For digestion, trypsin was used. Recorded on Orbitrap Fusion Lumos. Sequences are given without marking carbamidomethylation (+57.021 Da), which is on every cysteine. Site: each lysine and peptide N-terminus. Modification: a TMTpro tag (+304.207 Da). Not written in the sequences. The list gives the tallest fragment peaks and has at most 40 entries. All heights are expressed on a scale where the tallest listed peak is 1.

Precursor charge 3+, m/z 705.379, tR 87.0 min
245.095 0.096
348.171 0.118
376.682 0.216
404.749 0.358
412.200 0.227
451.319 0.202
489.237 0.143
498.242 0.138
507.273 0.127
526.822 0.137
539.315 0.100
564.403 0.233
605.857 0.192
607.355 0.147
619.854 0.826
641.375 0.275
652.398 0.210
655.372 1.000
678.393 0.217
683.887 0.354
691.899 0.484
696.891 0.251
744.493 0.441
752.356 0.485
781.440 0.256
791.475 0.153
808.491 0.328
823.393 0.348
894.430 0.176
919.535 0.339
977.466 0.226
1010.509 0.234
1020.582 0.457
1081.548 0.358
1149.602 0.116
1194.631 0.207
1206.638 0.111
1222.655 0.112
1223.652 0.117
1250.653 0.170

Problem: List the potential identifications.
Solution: SDMGGAATVTGALAFAITR
Estimated confidence: 99%

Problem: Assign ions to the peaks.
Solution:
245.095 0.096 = unknown
348.171 0.118 = unknown
376.682 0.216 = unknown
404.749 0.358 = unknown
412.200 0.227 = unknown
451.319 0.202 = unknown
489.237 0.143 = unknown
498.242 0.138 = unknown
507.273 0.127 = b2
526.822 0.137 = unknown
539.315 0.100 = unknown
564.403 0.233 = unknown
605.857 0.192 = unknown
607.355 0.147 = y5
619.854 0.826 = unknown
641.375 0.275 = unknown
652.398 0.210 = unknown
655.372 1.000 = unknown
678.393 0.217 = y6
683.887 0.354 = unknown
691.899 0.484 = unknown
696.891 0.251 = unknown
744.493 0.441 = unknown
752.356 0.485 = b5
781.440 0.256 = unknown
791.475 0.153 = y7
808.491 0.328 = unknown
823.393 0.348 = b6
894.430 0.176 = b7
919.535 0.339 = y9
977.466 0.226 = b8-H2O
1010.509 0.234 = unknown
1020.582 0.457 = y10
1081.548 0.358 = unknown
1149.602 0.116 = unknown
1194.631 0.207 = unknown
1206.638 0.111 = unknown
1222.655 0.112 = unknown
1223.652 0.117 = unknown
1250.653 0.170 = unknown
Probable co-eluting peptide: FSLEGGDALIPM[+15.9949]LK (3+), giving 451.319 (y1); 539.315 (b2); 564.403 (y2); 652.398 (b3); 781.440 (b4); 808.491 (y4); 1010.509 (b7); 1081.548 (b8); 1194.631 (b9)